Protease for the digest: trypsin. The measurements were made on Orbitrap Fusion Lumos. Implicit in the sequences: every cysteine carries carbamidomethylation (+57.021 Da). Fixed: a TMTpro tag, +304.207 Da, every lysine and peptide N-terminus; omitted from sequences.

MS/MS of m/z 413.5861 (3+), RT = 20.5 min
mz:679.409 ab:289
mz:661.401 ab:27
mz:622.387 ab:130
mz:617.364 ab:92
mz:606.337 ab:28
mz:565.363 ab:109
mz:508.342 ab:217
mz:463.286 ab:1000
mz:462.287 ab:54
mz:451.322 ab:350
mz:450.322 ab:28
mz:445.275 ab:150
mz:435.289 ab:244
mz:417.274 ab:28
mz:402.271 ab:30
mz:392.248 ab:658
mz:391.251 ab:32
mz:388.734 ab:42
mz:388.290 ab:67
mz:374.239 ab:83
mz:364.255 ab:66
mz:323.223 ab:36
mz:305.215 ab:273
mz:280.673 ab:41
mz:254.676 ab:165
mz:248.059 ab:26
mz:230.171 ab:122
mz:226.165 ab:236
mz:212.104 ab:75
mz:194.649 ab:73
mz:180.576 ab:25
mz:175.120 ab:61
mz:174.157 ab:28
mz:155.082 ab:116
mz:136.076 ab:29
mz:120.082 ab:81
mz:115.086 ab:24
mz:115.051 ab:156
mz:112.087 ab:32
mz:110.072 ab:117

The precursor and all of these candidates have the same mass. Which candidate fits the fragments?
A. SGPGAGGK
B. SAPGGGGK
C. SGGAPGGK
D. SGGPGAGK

(B)
b and y ions matched in the spectrum: 6 for A, 11 for B, 6 for C and 5 for D.

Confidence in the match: 99%
Peak assignments: 115.051 [internal GG] | 155.082 [internal PG] | 212.104 [internal PGG] | 226.165 [y1²⁺] | 254.676 [y2²⁺] | 305.215 [intact tag] | 364.255 [a1] | 388.734 [y6²⁺] | 392.248 [b1] | 435.289 [a2] | 445.275 [b2-H2O] | 451.322 [y1] | 463.286 [b2] | 508.342 [y2] | 565.363 [y3] | 617.364 [b4] | 622.387 [y4] | 679.409 [y5]